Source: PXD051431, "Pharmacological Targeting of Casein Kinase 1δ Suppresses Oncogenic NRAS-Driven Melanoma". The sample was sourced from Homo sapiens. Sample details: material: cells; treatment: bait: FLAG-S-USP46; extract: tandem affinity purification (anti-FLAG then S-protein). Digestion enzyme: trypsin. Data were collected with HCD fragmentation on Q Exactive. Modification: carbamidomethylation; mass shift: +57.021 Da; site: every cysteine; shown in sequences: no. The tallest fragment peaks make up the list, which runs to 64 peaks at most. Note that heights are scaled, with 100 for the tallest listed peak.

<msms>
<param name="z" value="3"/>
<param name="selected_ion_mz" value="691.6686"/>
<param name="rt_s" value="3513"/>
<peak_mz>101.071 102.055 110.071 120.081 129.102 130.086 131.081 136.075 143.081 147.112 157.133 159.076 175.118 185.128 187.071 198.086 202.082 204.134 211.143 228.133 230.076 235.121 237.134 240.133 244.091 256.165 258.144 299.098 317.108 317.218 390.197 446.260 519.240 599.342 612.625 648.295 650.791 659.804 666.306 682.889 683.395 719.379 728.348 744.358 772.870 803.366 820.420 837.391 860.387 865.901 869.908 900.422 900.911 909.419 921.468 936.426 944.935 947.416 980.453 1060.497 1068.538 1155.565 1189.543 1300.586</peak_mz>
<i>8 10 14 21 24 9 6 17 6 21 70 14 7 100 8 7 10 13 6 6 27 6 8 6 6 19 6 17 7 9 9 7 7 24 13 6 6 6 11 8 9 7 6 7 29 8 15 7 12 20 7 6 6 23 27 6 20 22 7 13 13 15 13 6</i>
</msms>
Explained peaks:
- 147.112: y1
- 390.197: y3
- 519.240: y4
- 666.306: y5
- 803.366: y6
- 860.387: y7
- 947.416: y8
- 1060.497: y9
- 1189.543: y10
- 744.358: y13(2+)
- 772.870: y14(2+)
- 837.391: y15(2+)
- 865.901: y16(2+)
- 909.419: y17(2+)
- 944.935: y18(2+)
- 980.453: y19(2+)
- 185.128: b2
- 256.165: b3
- 129.102: y1-H2O
- 130.086: y1-NH3
- 258.144: y2-H2O
- 648.295: y5-H2O
- 1300.586: y11-NH3
- 650.791: y11-NH3(2+)
- 900.911: y17-NH3(2+)
- 936.426: y18-NH3(2+)
- 157.133: a2
- 131.081: AS-CO internal
- 143.081: AA internal
- 159.076: AS internal
- 187.071: GE internal
- 228.133: GGL internal
- 244.091: EN internal
- 101.071: immonium Q
- 102.055: immonium E
- 110.071: immonium H
- 120.081: immonium F
Peptide call: LAASGEGGLQELSGHFENQ[Deamidated]K (medium, 70%) or LAASGEGGLQELSGHFEN[Deamidated]QK (very low, 25%)
Positional isomers that this scan does not fully resolve.
Protein's organism: Homo sapiens; Precursor neutral mass: 2071.984 Da